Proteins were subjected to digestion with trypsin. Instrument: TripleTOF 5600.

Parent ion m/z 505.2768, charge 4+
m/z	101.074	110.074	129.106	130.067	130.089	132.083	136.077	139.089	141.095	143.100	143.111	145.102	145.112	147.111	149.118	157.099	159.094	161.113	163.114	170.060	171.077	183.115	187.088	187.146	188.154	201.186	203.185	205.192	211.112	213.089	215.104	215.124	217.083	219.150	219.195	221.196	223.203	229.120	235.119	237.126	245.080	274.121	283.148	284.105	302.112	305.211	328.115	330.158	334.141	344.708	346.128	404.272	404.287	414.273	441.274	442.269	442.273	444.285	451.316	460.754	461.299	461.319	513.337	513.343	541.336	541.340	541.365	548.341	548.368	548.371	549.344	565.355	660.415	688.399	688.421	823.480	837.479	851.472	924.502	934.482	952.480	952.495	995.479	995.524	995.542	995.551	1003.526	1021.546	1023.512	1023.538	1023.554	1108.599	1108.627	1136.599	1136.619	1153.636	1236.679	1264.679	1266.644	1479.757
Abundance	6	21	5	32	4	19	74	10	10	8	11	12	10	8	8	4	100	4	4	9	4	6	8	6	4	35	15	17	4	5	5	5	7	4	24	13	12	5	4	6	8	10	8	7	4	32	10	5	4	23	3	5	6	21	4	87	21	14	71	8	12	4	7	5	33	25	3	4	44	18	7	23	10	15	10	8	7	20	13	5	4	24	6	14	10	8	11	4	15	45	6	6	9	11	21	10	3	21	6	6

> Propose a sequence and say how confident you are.
(itraq8)-HVFYSTIDWNK(itraq8), confident, 99%

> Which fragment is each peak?
159.094 → immonium W
136.077 → immonium Y
451.316 → y1
305.211 → intact tag
541.340 → b2
565.355 → y2
344.708 → b3^2
414.273 → a1
442.273 → b1
110.074 → immonium H
851.472 → b4
688.399 → b3
660.415 → a3
460.754 → b5-18^2
823.480 → a4
513.343 → a2
548.341 → y2-17
1021.546 → b6-18